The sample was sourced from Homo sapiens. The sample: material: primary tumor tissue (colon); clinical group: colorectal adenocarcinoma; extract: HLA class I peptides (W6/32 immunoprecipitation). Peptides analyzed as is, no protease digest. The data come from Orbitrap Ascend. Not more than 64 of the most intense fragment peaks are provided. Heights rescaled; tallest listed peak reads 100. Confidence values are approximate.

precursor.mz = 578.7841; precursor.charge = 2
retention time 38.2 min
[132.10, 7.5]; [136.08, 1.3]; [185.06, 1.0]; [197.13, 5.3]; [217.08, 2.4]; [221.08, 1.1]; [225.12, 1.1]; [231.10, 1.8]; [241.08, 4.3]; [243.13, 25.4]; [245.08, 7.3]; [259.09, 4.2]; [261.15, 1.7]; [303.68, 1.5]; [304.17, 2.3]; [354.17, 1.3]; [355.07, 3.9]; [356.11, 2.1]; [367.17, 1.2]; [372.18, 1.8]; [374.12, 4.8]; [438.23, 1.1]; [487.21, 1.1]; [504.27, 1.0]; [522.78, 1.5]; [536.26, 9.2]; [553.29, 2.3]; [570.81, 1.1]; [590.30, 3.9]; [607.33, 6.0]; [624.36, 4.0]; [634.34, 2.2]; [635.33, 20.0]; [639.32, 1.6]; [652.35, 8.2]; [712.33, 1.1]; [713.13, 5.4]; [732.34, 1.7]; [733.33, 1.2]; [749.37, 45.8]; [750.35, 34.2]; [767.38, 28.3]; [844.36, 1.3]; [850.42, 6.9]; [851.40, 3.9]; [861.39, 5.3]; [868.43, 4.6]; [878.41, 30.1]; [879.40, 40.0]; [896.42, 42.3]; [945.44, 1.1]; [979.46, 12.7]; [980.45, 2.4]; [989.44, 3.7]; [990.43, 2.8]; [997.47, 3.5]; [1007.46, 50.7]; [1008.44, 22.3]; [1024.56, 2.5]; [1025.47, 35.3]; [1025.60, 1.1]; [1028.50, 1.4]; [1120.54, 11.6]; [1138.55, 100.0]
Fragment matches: 132.10 [y_1 +L], 261.15 [y_2 +E], 1028.50 [y_9], 553.29 [b_5], 652.35 [b_6 +V], 767.38 [b_7 +D], 896.42 [b_8 +E], 1025.47 [b_9 +E], 243.13 [y_2-H2O], 372.18 [y_3-H2O], 487.21 [y_4-H2O], 536.26 [b_5-NH3], 634.34 [b_6-H2O], 635.33 [b_6-NH3], 749.37 [b_7-H2O], 750.35 [b_7-NH3], 878.41 [b_8-H2O], 879.40 [b_8-NH3], 1007.46 [b_9-H2O], 1008.44 [b_9-NH3], 624.36 [a_6], 868.43 [a_8], 997.47 [a_9], 217.08 [internal-DE-CO], 231.10 [internal-EE-CO], 241.08 [internal-EE-H2O], 245.08 [internal-DE], 259.09 [internal-EE], 356.11 [internal-DEE-H2O], 374.12 [internal-DEE], 639.32 [internal-PRGNVD]
Potential peptides:
- QPRGNVDEEL, probability 0.99
Formula: C47H77N15O19 | Monoisotopic mass: 1155.5520 Da | Precursor mass error: +1.4 ppm | Species: Homo sapiens | Neutral mass: 1155.554 Da | Residues the ladder does not order: P2-N5